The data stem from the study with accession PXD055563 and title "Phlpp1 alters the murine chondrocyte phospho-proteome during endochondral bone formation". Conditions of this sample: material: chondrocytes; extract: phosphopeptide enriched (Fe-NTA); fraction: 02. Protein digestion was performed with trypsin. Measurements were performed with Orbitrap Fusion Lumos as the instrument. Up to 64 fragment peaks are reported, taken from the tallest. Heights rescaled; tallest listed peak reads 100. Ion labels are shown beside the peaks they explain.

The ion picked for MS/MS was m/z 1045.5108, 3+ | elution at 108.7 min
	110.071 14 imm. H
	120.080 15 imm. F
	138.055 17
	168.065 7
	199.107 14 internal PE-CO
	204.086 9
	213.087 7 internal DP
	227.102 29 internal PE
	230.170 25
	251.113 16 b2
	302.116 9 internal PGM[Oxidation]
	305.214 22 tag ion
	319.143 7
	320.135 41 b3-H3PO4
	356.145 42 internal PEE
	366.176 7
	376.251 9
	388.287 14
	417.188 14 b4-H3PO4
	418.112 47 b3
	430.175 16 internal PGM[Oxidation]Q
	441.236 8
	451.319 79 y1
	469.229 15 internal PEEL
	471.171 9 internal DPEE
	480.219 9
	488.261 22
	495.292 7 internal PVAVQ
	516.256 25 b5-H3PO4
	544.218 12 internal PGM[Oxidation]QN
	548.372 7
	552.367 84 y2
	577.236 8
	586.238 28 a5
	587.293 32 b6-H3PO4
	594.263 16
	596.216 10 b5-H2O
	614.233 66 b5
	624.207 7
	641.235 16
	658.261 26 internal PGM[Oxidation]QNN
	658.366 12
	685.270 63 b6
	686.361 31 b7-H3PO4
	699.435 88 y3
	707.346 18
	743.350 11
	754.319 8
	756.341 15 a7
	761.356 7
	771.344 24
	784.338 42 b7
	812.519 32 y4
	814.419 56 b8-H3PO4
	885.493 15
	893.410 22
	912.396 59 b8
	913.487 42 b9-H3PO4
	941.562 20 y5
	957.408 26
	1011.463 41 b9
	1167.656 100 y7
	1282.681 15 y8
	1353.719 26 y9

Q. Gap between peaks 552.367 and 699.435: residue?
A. The match is phenylalanine (F): gap 147.068, residue mass 147.068.

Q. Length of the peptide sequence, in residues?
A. Number of residues: 25.

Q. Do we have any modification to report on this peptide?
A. Yes. Modification list: acetylation on the N-terminus, phosphorylation on S3, oxidation on M12 and a TMTpro tag on K25.

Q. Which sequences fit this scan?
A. {"[Acetyl]-AHS[Phospho]PVAVQVPGM[Oxidation]QNNIADPEELFTK[TMTpro]": "99%"}

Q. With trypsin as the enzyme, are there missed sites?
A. There are none.

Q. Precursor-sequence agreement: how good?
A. The expected m/z is 1045.5111, making the error -0.3 ppm.

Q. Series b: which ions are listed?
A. b2, b3, b5, b6, b7, b8 and b9.